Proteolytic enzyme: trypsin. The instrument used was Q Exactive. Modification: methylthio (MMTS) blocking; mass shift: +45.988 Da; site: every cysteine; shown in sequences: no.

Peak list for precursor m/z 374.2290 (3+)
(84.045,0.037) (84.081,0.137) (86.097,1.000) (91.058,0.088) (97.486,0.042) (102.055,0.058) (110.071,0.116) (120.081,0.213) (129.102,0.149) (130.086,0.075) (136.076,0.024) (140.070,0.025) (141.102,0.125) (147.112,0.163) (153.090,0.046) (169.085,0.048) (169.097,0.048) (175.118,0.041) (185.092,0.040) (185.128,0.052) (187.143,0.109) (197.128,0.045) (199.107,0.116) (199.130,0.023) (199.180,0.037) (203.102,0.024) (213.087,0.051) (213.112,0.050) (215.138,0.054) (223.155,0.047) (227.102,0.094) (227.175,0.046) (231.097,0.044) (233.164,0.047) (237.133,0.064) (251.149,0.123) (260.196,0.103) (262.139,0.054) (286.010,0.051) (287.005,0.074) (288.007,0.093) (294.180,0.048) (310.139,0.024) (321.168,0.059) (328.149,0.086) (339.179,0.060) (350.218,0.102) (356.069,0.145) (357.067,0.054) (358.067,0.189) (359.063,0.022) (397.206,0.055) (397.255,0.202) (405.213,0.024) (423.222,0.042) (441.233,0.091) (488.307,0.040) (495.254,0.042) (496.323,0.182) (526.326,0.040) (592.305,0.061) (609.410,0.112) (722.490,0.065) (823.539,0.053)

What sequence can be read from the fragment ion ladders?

Precursor m/z = 374.2290, charge = 3+, neutral mass = 1119.665 Da.

Stepping through the y ions from the C-terminus, beginning from water plus a proton (19.018):
y1 147.112: +128.094 = K
y2 260.196: +113.084 = L/I
y3 397.255: +137.059 = H
y4 496.323: +99.068 = V
y5 609.410: +113.087 = L/I
y6 722.490: +113.080 = L/I
y7 823.539: +101.049 = T
Between the last y ion and the whole peptide (MH+): 297.13 = a gap of unknown composition

Partial sequence: <297.13>TLLVHLK. Any L could be I.

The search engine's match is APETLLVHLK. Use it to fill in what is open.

297.13 Da is APE, whose residues add up to 297.132.
Total: 1119.665 Da calculated, 1119.665 Da from the precursor.

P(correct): 99%
Fragment annotation: y1 147.112, y2 260.196, y3 397.255, y3^2 199.130, y4 496.323, y5 609.410, y6 722.490, y7 823.539, b2 169.097, y1-18 129.102, y1-17 130.086, a2 141.102, int. PET-18 310.139, int. PET 328.149, int. LVH 350.218, int. PETL 441.233, imm. E-18 84.045, imm. K-17 84.081, imm. L/I 86.097, imm. E 102.055, imm. H 110.071